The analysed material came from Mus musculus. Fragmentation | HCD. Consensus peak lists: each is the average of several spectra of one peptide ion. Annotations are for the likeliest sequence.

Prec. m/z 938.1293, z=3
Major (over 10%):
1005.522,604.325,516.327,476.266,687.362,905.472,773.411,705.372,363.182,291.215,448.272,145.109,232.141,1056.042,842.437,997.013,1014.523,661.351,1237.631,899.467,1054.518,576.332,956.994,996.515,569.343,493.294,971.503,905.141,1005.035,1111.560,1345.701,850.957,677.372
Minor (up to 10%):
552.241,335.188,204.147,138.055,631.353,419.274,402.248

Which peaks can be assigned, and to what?
291.215 y1 +K(+144.10), 419.274 y2 +Q, 516.327 y3 +P, 773.411 y5 +PC(+57.02), 1054.518 y16++, 232.141 b1 +(+144.10)-S, 363.182 b2 +M, 476.266 b3 +L, 604.325 b4 +Q, 705.372 b5 +T, 402.248 y2-NH3, 842.437 y6-H3PO4, 850.957 y13-H3PO4++, 956.994 y15-H3PO4++, 1005.522 y16-H3PO4++, 1056.042 y17-H3PO4++, 687.362 b5-H2O, 971.503 b16-H3PO4++, 204.147 a1, 335.188 a2, 448.272 a3, 576.332 a4, 677.372 a5, 905.472 prec-H3PO4+++, 552.241 int(PPDQN), 145.109 cleaved tag

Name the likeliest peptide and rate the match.
(+144.10)-SMLQTPPDQNLSGSK(+144.10)S(+79.97)PC(+57.02)PQK(+144.10)
Match confidence: 90%
Other candidates: (+144.10)-SMLQTPPDQNLSGS(+79.97)K(+144.10)SPC(+57.02)PQK(+144.10), 5%

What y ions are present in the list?
y1, y2, y3, y5 and y16.

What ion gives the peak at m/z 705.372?
The ion b5 gives the peak at m/z 705.372; it corresponds to the first 5 residues (SMLQT), charge 1+.

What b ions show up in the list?
b1, b2, b3, b4 and b5.

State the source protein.
Serine/arginine repetitive matrix protein 2 (Srrm2, Q8BTI8), residues 969 to 989.